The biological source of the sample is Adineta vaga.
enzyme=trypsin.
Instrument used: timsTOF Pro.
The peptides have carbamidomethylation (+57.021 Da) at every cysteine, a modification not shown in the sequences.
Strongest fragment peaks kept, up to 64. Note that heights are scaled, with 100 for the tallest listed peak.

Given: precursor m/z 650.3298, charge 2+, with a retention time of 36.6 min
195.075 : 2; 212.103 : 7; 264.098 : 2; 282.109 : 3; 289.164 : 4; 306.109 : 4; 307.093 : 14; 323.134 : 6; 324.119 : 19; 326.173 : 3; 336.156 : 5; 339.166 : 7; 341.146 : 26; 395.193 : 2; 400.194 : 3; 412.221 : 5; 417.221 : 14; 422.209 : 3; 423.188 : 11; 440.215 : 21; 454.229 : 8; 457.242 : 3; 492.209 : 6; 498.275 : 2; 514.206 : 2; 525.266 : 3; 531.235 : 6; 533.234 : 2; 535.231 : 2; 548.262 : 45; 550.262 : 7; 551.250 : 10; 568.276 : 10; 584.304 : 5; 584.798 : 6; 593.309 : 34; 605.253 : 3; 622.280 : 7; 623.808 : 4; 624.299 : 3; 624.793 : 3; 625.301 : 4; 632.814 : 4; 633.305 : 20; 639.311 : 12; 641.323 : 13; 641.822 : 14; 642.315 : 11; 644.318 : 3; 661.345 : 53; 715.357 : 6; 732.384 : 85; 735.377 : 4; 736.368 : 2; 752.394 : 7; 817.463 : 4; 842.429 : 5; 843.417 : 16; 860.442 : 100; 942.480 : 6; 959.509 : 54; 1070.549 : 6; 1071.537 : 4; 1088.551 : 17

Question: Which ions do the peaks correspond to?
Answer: 195.075: b_2-NH3 | 212.103: b_2 | 289.164: y_2 | 323.134: b_3-H2O | 324.119: b_3-NH3 | 326.173: internal-PEV | 341.146: b_3 | 400.194: y_3-NH3 | 412.221: a_4 | 417.221: y_3 | 422.209: b_4-H2O | 423.188: b_4-NH3 | 440.215: b_4 | 454.229: internal-PEVQ | 525.266: internal-PEVQA | 531.235: y_4-NH3 | 548.262: y_4 | 550.262: b_5-H2O | 551.250: b_5-NH3 | 568.276: b_5 | 584.304: y_10-H2O 2+ | 584.798: y_10-NH3 2+ | 593.309: y_10 2+ | 622.280: b_6-NH3 | 639.311: b_6 | 641.323: prec-H2O 2+ | 641.822: prec-NH3 2+ | 644.318: y_5-NH3 | 661.345: y_5 | 715.357: y_6-NH3 | 732.384: y_6 | 752.394: b_7 | 843.417: y_7-NH3 | 860.442: y_7 | 942.480: y_8-NH3 | 959.509: y_8 | 1070.549: y_9-H2O | 1071.537: y_9-NH3 | 1088.551: y_9

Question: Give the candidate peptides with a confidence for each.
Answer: NPEVQALMQNR - 0.99

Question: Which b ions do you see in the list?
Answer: b2, b3, b4, b5, b6 and b7.

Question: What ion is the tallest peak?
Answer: The signal at m/z 860.442 is annotated y_7: the last 7 residues (QALMQNR), charge 1+.

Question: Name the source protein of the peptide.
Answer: Ubiquilin (XAT740_LOCUS35022, A0A815MFJ7, Adineta ricciae), residues 537 to 547; number of other genes with the same peptide: 4.

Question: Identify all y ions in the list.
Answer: y2, y3, y4, y5, y6, y7, y8, y9 and y10.